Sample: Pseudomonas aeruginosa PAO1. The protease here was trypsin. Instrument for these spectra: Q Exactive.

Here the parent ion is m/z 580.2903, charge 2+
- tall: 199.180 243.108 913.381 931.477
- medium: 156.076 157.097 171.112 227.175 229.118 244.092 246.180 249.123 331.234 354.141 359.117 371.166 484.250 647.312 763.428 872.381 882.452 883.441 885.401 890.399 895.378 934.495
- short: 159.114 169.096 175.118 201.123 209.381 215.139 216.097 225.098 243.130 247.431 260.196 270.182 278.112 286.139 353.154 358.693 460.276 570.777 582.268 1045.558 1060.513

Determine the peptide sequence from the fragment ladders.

For precursor m/z 580.2903 and charge 2+: neutral mass 1158.566 Da.

y ladder as read from the C-terminus, with water plus a proton (19.018) as the base:
y1 156.076: +137.058 = H
y2 243.108: +87.032 = S
y3 371.166: +128.058 = Q
y4 484.250: +113.084 = L/I
y5 647.312: +163.062 = Y
y7 890.399: +243.087 = possibly D + Q, or E + N, or G + W
y9 1060.513: +170.114 = possibly A + V, or G + L/I
Difference between MH+ and the last y ion: 99.06 = V

Start at 1.007 (a proton) and follow the b series from the N-terminus:
b? 157.097: +156.090 = possibly R, or G + V
b? 270.182: +113.085 = L/I

Joining the ladders at b 157.097 and y 1060.513: 57.03 = G

Sequence with mass gaps: VGL[243.087 Da]YLQSH. Read L as L or I.

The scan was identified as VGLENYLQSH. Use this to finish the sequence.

- EN: calculated 243.086, observed 243.087
Peptide mass: 1158.567 Da (calculated).

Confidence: almost certain, 99%
Assignments: 156.076 (y_1) | 243.108 (y_2) | 371.166 (y_3) | 484.250 (y_4) | 647.312 (y_5) | 890.399 (y_7) | 1060.513 (y_9) | 157.097 (b_2) | 270.182 (b_3) | 225.098 (y_2-H2O) | 353.154 (y_3-H2O) | 354.141 (y_3-NH3) | 872.381 (y_7-H2O)